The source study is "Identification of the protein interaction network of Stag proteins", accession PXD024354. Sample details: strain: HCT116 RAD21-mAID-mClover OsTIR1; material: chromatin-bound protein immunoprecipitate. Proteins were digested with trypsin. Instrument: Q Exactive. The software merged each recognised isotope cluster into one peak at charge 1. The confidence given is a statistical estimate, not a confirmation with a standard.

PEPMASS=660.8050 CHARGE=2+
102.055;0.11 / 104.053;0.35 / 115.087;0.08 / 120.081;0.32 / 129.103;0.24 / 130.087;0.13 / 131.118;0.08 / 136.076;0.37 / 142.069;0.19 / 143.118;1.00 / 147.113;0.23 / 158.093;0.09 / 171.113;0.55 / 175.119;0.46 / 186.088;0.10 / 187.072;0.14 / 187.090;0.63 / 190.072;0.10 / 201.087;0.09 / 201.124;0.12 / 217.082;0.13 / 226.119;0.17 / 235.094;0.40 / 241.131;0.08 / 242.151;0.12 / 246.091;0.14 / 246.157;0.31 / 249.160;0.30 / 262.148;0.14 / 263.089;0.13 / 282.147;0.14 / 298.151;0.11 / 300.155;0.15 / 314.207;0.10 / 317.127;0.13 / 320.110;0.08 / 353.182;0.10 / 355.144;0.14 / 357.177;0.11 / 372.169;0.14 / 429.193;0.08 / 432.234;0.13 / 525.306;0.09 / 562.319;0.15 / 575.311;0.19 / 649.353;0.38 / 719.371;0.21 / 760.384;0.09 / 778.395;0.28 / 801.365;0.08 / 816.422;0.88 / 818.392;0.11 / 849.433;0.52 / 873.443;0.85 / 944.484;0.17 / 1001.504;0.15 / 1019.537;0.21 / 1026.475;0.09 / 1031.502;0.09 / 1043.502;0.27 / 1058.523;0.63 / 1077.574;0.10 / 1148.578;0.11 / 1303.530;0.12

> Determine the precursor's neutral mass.
First m/z − 1.00728, then × 2: 1319.595 Da.

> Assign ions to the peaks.
175.119: y1, 246.157: y2, 575.311: y5, 719.371: y7, 816.422: y8, 873.443: y9, 944.484: y10, 1001.504: y11, 1058.523: y12, 263.089: b2, 320.110: b3, 158.093: y1-NH3, 235.094: a2, 186.088: int(GGA), 226.119: int(AGP), 246.091: int(MGG), 317.127: int(MGGA), 102.055: Imm-E, 104.053: Imm-M

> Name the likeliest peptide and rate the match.
MMGGAGPGSSLEAR
Reliability: 99%
Lower-ranked matches: none

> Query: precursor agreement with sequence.
The calculated m/z is 660.8054, so the error is -0.6 ppm.

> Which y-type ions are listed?
y1, y2, y5, y7, y8, y9, y10, y11 and y12.

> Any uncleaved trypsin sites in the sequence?
Missed cleavages: none.